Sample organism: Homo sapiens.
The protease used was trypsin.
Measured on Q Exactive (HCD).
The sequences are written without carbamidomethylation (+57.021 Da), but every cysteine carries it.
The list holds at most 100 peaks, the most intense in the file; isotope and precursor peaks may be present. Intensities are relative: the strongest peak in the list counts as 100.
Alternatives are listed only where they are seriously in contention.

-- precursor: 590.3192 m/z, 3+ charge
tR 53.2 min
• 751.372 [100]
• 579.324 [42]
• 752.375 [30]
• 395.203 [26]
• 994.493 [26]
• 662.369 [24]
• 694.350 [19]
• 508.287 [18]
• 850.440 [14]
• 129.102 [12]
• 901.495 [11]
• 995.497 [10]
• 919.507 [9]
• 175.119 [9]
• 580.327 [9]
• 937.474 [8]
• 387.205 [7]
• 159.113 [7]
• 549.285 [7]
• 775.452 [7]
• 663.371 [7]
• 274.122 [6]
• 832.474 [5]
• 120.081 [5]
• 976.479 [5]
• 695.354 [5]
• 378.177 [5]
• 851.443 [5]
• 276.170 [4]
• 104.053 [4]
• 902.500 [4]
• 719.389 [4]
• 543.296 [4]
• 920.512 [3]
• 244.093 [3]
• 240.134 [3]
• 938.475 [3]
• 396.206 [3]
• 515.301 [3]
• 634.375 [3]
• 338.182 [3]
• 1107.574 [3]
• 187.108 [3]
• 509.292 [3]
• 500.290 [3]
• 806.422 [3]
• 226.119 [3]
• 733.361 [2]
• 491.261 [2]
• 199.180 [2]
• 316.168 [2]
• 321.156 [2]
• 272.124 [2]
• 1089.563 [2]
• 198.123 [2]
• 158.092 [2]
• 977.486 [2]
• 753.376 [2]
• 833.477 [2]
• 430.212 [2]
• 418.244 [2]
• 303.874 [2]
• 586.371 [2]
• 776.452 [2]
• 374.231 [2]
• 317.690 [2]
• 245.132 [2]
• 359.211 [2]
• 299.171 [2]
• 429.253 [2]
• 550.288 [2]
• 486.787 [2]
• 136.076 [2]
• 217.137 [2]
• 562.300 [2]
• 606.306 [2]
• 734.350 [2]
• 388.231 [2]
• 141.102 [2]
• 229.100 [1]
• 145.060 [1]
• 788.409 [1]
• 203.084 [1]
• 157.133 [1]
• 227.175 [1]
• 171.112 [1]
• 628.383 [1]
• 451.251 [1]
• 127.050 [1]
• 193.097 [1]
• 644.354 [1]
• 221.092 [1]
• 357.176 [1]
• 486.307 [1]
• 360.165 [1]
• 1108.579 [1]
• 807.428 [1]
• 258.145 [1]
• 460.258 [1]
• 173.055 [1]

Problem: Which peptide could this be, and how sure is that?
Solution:
#1 FKAAMLLGSVGDALGYR, probability 0.98

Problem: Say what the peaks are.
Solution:
ion	m/z
Imm-M	104.053
Imm-F	120.081
GS-H2O internal	127.050
Imm-Y	136.076
GS internal	145.060
y1-NH3	158.092
SV-CO internal	159.113
LG internal	171.112
GD internal	173.055
y1	175.119
SV internal	187.108
GY-CO internal	193.097
LL-CO internal	199.180
AM internal	203.084
ML-CO internal	217.137
GY internal	221.092
LL internal	227.175
LGS-H2O internal	240.134
GDA internal	244.093
ML internal	245.132
LGS internal	258.145
VGD internal	272.124
AAM internal	274.122
b2	276.170
AML internal	316.168
y2-NH3	321.156
y2	338.182
GDAL internal	357.176
y3-NH3	378.177
AAML internal	387.205
b7(2+)	388.231
y3	395.203
y3 13C	396.206
b4	418.244
AMLL internal	429.253
b9-H2O(2+)	451.251
b9(2+)	460.258
y4-NH3	491.261
y4	508.287
y4 13C	509.292
b5	549.285
b5 13C	550.288
y5-NH3	562.300
y5	579.324
y5 13C	580.327
a6	634.375
b6-H2O	644.354
b6	662.369
b6 13C	663.371
y6	694.350
y6 13C	695.354
y7-H2O	733.361
y7-NH3	734.350
y7	751.372
y7 13C	752.375
y7 13C2	753.376
b7	775.452
b7 13C	776.452
b8	832.474
b8 13C	833.477
y8	850.440
y8 13C	851.443
b9-H2O	901.495
b9-H2O 13C	902.500
b9	919.507
b9 13C	920.512
y9	937.474
y9 13C	938.475
y10-H2O	976.479
y10-H2O 13C	977.486
y10	994.493
y10 13C	995.497
y11-H2O	1089.563
y11	1107.574
y11 13C	1108.579

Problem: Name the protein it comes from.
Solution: Inactive ADP-ribosyltransferase ARH2 (ADPRHL1, Q8NDY3), residues 4 to 20.

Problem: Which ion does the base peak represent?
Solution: What appears at m/z 751.372 is y7, namely the last 7 residues (GDALGYR), charge 1+.